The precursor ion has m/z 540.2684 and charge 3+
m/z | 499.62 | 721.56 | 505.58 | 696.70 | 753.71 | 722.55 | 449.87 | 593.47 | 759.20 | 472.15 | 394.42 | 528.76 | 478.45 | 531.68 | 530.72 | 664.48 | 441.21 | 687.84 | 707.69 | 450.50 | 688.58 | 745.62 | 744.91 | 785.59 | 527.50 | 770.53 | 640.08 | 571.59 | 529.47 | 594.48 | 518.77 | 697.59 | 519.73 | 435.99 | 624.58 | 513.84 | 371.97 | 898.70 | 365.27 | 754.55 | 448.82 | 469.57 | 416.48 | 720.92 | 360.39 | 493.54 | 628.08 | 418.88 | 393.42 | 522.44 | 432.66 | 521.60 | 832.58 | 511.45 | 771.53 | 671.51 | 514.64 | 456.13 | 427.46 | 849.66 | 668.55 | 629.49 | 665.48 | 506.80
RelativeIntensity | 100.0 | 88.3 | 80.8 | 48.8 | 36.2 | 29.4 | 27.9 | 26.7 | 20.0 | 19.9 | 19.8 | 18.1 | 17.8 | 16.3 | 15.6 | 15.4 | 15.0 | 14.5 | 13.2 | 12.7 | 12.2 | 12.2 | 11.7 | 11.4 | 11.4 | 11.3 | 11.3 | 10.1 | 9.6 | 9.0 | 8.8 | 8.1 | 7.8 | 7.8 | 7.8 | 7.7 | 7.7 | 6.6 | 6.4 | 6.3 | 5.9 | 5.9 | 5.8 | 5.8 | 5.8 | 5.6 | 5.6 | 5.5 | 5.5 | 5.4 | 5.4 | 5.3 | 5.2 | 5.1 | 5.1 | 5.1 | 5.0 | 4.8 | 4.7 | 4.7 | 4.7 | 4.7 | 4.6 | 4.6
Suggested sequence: LNIHEYQGADLMSK (99%)
Molecular formula: C70H111N19O23S | Monoisotopic mass: 1617.7821 Da | Precursor mass error: +0.8 ppm | Bonds covered: 8 of 13 | Cleavage: one end was not made by the enzyme | Order not shown by the fragments: H4-Y6, D10-L11, M12-K14
Peak labels: 365.27 y3, 449.87 b7 2+, 478.45 y4 or b4, 571.59 y10 2+ or b10 2+, 593.47 y5, 594.48 y5 iso1, 628.08 b11 2+, 640.08 y11 2+, 664.48 y6, 665.48 y6 iso1, 696.70 y12 2+, 721.56 y7, 722.55 y7 iso1, 753.71 y13 2+, 770.53 b6, 771.53 b6 iso1, 849.66 y8, 898.70 b7

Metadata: Taxonomy: Selaginella moellendorffii. The sample: run type: fraction series; material: green tissue; extract: native protein extract, size exclusion chromatography; fraction: SEC fraction 26. Proteins were subjected to digestion with trypsin. Analysis was carried out on Orbitrap Fusion Lumos. Fragments were measured at unit resolution, so match them within 0.5 m/z.